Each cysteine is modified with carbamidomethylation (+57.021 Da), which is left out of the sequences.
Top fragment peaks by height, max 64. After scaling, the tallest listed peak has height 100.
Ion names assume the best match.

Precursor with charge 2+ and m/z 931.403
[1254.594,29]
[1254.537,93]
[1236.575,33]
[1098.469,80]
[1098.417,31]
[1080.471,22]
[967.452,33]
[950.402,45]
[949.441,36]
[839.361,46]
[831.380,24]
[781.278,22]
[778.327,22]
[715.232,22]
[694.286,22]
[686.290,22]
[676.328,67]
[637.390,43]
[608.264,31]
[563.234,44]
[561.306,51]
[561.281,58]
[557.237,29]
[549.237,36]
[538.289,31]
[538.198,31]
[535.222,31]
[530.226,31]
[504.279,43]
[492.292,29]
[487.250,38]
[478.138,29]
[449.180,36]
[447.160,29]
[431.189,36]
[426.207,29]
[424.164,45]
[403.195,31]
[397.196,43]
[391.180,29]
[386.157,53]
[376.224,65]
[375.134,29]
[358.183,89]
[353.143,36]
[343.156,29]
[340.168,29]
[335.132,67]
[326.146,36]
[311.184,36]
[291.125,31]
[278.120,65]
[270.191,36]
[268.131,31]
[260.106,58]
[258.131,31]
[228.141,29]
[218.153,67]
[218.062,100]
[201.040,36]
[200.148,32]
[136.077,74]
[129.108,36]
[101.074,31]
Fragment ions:
- b2, 218.062
- y10, 1098.469
- imm(Y), 136.077
- y7, 676.328
- y2, 218.153
- y4, 376.224
- y6, 561.306
- y8, 839.361
- y9-NH3, 950.402
- y5, 504.279
- y5-NH3, 487.250
- y9-H2O, 949.441
- a3, 353.143
- y9, 967.452
- y12-H2O, 1236.575
- int(MQYN[Deamidated]), 538.198
- b5, 608.264
- imm(Q), 101.074
- b4-NH3, 478.138
- y12, 1254.594
- y10-H2O, 1080.471
Possible sequences:
1) GCYNLGVMQYN[Deamidated]GQGTAK [98%]
Modified residues: deamidation on N11
Matched intensity: 38%
Bond coverage: 10 of 16
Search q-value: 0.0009
Precursor neutral mass: 1860.791 Da
Order not fixed by the main ion series: G1-C2, Y3-L5, G6-V7, G14-T15, A16-K17

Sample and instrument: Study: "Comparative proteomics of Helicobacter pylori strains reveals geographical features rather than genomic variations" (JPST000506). Sample conditions: organism: Helicobacter pylori. Enzymatic digestion was performed using trypsin.